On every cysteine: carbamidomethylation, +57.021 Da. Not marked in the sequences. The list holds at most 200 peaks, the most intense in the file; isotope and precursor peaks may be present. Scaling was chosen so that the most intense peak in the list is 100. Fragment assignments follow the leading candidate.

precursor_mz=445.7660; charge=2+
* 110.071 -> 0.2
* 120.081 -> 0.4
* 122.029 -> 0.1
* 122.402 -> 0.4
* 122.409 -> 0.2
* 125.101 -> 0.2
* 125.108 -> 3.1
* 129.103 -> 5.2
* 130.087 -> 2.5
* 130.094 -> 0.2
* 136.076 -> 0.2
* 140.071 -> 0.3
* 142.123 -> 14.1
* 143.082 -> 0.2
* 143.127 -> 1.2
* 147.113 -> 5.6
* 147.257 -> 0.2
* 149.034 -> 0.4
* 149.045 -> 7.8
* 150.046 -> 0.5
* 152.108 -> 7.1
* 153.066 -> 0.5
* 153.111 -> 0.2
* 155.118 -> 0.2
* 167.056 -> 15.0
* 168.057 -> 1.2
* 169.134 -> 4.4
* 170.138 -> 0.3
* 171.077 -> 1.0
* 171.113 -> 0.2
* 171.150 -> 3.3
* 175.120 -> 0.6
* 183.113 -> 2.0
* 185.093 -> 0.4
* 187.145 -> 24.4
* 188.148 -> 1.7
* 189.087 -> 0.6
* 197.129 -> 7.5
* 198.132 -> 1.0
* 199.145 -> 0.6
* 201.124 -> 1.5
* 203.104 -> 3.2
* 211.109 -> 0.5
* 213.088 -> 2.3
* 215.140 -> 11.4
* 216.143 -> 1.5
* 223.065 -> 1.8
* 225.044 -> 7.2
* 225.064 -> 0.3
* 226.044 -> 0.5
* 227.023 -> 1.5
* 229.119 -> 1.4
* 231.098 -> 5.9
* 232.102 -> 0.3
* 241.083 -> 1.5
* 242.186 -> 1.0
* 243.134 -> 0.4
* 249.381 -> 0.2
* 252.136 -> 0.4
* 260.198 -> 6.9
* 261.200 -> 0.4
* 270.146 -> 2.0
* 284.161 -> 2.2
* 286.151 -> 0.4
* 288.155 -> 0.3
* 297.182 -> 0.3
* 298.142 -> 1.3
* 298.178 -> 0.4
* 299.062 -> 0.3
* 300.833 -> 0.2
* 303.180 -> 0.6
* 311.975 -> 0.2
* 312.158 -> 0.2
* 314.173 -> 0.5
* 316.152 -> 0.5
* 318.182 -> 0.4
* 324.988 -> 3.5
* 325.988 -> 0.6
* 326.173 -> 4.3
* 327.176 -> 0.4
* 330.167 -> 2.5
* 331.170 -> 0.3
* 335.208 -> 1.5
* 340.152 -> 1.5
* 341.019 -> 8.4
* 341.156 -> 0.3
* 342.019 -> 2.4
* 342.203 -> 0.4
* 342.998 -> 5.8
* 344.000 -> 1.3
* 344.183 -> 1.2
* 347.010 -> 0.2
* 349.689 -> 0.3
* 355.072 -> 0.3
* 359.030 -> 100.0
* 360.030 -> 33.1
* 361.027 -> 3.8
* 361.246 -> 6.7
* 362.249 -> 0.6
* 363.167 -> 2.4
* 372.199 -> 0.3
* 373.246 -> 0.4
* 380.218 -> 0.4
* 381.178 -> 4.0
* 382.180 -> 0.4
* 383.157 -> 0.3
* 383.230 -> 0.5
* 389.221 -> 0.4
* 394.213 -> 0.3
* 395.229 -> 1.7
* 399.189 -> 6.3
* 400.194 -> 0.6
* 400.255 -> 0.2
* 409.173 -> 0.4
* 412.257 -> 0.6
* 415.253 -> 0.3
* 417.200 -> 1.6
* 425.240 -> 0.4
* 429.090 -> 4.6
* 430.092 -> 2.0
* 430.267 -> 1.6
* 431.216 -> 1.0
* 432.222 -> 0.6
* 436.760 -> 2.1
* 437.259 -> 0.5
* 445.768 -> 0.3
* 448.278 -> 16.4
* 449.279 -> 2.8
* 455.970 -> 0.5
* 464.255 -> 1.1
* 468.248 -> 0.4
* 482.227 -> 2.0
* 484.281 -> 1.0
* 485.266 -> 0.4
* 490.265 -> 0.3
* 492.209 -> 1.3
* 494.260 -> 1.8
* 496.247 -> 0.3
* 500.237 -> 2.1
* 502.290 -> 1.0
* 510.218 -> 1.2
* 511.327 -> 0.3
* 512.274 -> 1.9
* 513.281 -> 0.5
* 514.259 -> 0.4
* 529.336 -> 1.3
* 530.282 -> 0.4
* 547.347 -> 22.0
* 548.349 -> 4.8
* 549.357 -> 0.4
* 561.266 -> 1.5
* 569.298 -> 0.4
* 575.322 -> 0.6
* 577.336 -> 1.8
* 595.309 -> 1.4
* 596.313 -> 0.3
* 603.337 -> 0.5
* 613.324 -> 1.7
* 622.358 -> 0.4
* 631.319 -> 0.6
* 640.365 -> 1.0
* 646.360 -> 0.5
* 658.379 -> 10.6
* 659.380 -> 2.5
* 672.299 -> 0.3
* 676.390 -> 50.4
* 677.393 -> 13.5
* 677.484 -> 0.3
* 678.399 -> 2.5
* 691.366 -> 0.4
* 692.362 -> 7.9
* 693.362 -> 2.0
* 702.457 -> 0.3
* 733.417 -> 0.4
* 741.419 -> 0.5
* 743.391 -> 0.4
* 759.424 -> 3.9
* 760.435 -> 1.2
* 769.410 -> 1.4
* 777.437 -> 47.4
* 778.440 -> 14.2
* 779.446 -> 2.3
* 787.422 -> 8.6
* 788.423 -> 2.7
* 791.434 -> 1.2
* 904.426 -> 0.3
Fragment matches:
mz,ion
129.103,y1-H2O
130.087,y1-NH3
147.113,y1
171.077,int ST-H2O
187.145,a2
188.148,a2 iso1
189.087,int ST
197.129,b2-H2O
198.132,b2-H2O iso1
201.124,int EV-CO
203.104,int TE-CO
211.109,int EV-H2O
213.088,int TE-H2O
215.140,b2
216.143,b2 iso1
229.119,int EV
231.098,int TE
232.102,int TE iso1
242.186,y2-H2O
260.198,y2
261.200,y2 iso1
270.146,int VST-H2O
288.155,int VST
298.142,int EVS-H2O
312.158,int TEV-H2O
316.152,int EVS
326.173,b3-H2O
327.176,b3-H2O iso1
330.167,int TEV
331.170,int TEV iso1
344.183,b3
361.246,y3
362.249,y3 iso1
380.218,y7-H2O(2+)
389.221,y7(2+)
417.200,int TEVS
425.240,b4-H2O
430.267,y4-H2O
436.760,p-H2O(2+)
437.259,p-H2O(2+) iso1
445.768,p(2+)
448.278,y4
449.279,y4 iso1
502.290,a5
512.274,b5-H2O
513.281,b5-H2O iso1
529.336,y5-H2O
530.282,b5
547.347,y5
548.349,y5 iso1
549.357,y5 iso2
613.324,b6-H2O
658.379,y6-H2O
659.380,y6-H2O iso1
676.390,y6
677.393,y6 iso1
678.399,y6 iso2
759.424,y7-H2O
777.437,y7
778.440,y7 iso1
779.446,y7 iso2
Ranking:
1. LTEVSTLK - 0.99
Modifications: none; Error: +6.1 ppm; Explained intensity: 49%; Taxon: Homo sapiens; Precursor neutral mass: 889.517 Da; Order not fixed by the main ion series: none

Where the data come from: Sample origin: Homo sapiens. Fragmentation | HCD.